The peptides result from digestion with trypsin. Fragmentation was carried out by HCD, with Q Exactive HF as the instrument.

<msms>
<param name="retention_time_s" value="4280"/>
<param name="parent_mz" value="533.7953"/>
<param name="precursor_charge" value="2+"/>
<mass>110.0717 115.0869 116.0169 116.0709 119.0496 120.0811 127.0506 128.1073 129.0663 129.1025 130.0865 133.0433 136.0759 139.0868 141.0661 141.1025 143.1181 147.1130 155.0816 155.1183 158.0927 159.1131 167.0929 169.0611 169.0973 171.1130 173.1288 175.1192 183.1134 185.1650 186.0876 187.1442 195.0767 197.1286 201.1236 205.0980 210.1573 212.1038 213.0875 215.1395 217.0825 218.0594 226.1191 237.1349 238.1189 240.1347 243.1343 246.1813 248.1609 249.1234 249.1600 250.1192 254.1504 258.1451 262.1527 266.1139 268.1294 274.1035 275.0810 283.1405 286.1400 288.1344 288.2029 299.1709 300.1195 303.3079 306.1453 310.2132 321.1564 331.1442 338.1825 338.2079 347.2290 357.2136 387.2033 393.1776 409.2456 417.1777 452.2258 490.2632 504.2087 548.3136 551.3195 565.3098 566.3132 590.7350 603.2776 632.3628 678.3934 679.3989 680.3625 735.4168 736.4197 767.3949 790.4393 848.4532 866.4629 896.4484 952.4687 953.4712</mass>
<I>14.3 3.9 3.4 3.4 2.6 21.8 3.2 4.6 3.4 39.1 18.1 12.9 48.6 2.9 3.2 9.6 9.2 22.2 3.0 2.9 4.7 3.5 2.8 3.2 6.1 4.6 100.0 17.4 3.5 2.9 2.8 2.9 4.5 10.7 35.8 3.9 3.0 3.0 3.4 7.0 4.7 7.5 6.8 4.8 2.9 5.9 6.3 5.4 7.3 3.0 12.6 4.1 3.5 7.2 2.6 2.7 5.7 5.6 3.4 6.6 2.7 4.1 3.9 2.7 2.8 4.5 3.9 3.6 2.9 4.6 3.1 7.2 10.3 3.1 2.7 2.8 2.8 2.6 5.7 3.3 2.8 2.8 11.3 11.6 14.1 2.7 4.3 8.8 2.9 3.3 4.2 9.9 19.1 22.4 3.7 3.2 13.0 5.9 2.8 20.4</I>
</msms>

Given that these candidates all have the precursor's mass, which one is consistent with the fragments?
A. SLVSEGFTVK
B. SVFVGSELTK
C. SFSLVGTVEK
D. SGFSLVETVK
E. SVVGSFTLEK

SLVSEGFTVK, listed as A. Ion matches (b and y): 8 for A, 3 for B, 2 for C, 3 for D and 1 for E.

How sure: firm
Annotation:
120.0811 → imm(F)
129.1025 → y1-H2O
130.0865 → y1-NH3
147.1130 → y1
173.1288 → a2
183.1134 → b2-H2O
201.1236 → b2
246.1813 → y2
274.1035 → internal SEG
288.1344 → internal GFT-H2O
306.1453 → internal GFT
347.2290 → y3
551.3195 → y5
680.3625 → y6
767.3949 → y7
848.4532 → y8-H2O
866.4629 → y8
Probable second peptide in the scan: LGC(cam)GILNYR (2+), giving b2 171.1130, y1 175.1192, b3 331.1442, y2 338.1825, y3 452.2258, y4 565.3098, y5 678.3934, y6 735.4168, y8 952.4687